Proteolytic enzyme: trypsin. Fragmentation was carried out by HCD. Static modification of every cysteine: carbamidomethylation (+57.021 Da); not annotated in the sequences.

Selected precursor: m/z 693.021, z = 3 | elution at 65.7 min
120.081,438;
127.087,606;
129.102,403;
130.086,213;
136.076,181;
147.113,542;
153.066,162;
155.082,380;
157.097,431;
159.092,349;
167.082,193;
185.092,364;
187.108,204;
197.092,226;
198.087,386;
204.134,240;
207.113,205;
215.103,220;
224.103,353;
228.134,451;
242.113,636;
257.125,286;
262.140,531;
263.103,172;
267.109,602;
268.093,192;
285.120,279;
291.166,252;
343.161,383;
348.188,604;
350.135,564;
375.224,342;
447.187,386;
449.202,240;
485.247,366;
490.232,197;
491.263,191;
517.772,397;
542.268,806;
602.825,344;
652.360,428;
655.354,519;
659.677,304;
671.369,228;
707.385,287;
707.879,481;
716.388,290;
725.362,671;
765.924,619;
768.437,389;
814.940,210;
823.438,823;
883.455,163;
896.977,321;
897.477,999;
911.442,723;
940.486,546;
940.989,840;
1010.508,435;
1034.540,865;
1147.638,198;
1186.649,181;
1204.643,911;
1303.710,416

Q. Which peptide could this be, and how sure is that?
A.
#1 [+43.0058]-GPSFDVQVGLHELLGHGSGK, secure

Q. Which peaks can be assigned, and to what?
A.
120.081: F immonium
129.102: y1-H2O
130.086: y1-NH3
147.113: y1
157.097: int. VG
167.082: int. PS-H2O
185.092: int. PS
187.108: y2-NH3
198.087: b2
204.134: y2
215.103: int. DV
228.134: int. VQ
257.125: a3
263.103: int. FD
267.109: b3-H2O
285.120: b3
291.166: y3
343.161: int. DVQ
348.188: y4
350.135: int. SFD
447.187: int. PSFD
449.202: int. SFDV
485.247: y5
490.232: int. FDVQ
517.772: y10²⁺
542.268: y6
602.825: y12²⁺
652.360: y13²⁺
655.354: y7
659.677: y19³⁺
707.385: y14-H2O²⁺
707.879: y14-NH3²⁺
716.388: y14²⁺
765.924: y15²⁺
768.437: y8
823.438: y16²⁺
896.977: y17²⁺
897.477: y9
940.486: y18²⁺
940.989: y18²⁺ isotope
1034.540: y10
1204.643: y12
1303.710: y13